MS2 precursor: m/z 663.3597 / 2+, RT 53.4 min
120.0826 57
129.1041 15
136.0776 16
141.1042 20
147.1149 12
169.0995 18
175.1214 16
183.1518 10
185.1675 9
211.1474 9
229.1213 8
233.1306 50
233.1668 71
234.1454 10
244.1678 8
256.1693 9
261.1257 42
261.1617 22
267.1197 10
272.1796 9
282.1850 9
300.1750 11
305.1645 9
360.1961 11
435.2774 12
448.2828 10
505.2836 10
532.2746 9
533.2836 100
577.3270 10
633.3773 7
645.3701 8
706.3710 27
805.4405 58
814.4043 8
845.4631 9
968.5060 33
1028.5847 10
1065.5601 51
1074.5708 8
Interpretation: LFPYVEETLSK (prob. 0.99)
Modifications: none
Elemental formula: C63H96N12O19
Monoisotopic mass: 1324.6915 Da
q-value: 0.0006
Protein: HAD family hydrolase (RAK27_03405, A0AAW9JVM7)
Observed mass: 1324.705 Da
Peak assignments:
120.0826 57 imm(F)
129.1041 15 y1-18
136.0776 16 imm(Y)
141.1042 20 unknown
147.1149 12 y1
169.0995 18 unknown
175.1214 16 unknown
183.1518 10 unknown
185.1675 9 unknown
211.1474 9 unknown
229.1213 8 int VE
233.1306 50 int PY-28
233.1668 71 a2
234.1454 10 y2
244.1678 8 unknown
256.1693 9 unknown
261.1257 42 int PY
261.1617 22 b2
267.1197 10 unknown
272.1796 9 unknown
282.1850 9 unknown
300.1750 11 unknown
305.1645 9 unknown
360.1961 11 int PYV
435.2774 12 unknown
448.2828 10 y4
505.2836 10 unknown
532.2746 9 unknown
533.2836 100 y9^2
577.3270 10 y5
633.3773 7 unknown
645.3701 8 unknown
706.3710 27 y6
805.4405 58 y7
814.4043 8 unknown
845.4631 9 unknown
968.5060 33 y8
1028.5847 10 unknown
1065.5601 51 y9
1074.5708 8 b9-18
Probable co-eluting peptide: APIVGVVYLAASPDKPNFK (3+), giving b2 169.0995, b3 282.1850, y4 505.2836, y5 633.3773, y7 845.4631

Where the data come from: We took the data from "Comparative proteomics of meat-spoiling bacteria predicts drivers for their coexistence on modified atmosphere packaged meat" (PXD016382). Protease for the digest: trypsin. Run on Q Exactive HF-X, fragmented with HCD.